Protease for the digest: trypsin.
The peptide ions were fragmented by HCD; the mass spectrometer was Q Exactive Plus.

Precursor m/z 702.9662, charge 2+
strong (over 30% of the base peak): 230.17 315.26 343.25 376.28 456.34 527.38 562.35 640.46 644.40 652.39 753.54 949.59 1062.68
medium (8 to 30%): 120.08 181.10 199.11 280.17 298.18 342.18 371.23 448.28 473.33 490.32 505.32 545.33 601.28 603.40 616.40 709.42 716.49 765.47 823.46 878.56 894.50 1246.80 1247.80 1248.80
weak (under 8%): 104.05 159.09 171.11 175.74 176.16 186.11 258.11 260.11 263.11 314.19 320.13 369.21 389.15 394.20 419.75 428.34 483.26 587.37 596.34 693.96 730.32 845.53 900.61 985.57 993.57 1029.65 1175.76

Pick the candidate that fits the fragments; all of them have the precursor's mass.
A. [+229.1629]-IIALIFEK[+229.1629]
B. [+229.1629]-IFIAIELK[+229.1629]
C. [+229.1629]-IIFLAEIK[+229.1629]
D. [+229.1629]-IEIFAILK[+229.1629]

A.

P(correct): 99%
Fragment matches: 230.17 tag ion | 376.28 y1 | 343.25 b1 | 527.38 b3 | 652.39 y3 | 640.46 b4 | 456.34 b2 | 315.26 a1 | 753.54 b5 | 1062.68 y7 | 949.59 y6 | 765.47 y4 | 878.56 y5 | 505.32 y2 | 120.08 immonium F | 900.61 b6 | 1029.65 b7 | 693.96 precursor-H2O(2+) | 428.34 a2